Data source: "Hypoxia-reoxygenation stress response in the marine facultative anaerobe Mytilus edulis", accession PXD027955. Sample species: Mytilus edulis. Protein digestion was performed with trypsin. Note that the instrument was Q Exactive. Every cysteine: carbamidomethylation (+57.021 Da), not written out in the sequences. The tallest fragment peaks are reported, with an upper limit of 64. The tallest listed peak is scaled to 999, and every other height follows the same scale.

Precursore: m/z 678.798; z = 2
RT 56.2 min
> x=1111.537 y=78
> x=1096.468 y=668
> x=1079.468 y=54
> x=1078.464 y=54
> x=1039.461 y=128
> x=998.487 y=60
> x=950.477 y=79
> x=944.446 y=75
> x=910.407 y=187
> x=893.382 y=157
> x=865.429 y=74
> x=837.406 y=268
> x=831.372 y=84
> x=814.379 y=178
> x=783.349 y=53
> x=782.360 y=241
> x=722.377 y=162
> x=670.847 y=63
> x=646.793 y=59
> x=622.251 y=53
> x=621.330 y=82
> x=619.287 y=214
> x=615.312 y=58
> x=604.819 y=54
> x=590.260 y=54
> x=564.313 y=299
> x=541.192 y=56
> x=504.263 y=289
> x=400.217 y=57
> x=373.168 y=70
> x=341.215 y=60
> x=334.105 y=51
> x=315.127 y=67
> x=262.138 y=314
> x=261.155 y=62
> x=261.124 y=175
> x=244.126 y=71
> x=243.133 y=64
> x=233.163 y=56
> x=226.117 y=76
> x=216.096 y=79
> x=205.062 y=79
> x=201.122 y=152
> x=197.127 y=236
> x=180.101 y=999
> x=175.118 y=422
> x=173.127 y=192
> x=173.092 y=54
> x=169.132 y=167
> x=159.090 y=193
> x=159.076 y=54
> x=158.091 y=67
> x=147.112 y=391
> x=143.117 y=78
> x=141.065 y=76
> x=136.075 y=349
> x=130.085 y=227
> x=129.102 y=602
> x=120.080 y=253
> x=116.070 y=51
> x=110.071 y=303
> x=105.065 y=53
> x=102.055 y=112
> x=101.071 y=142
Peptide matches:
1. LM[+15.9949]GEQYDLEDK - fairly confident, 90%
Formula: C57H89N13O23S
Calculated mass: 1355.5915 Da
Bond coverage: 9 of 10
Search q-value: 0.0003
Precursor neutral mass: 1355.581 Da
Residues the ladder does not order: L8-E9
Labelled peaks: 1096.468 -> y9; 129.102 -> y1-H2O; 147.112 -> y1; 136.075 -> imm(Y); 262.138 -> y2; 504.263 -> y4; 782.360 -> y6; 197.127 -> b2-CH4SO; 130.085 -> y1-NH3; 619.287 -> y5; 910.407 -> y7; 261.124 -> b2; 893.382 -> y7-NH3; 101.071 -> imm(Q); 1039.461 -> y8; 102.055 -> imm(E); 244.126 -> y2-H2O; 373.168 -> y3-H2O; 315.127 -> internal-GEQ; 1079.468 -> y9-H2O 13C; 1078.464 -> y9-H2O; 590.260 -> y10-CH4SO++; 622.251 -> y10++; 334.105 -> internal-M[+15.9949]GE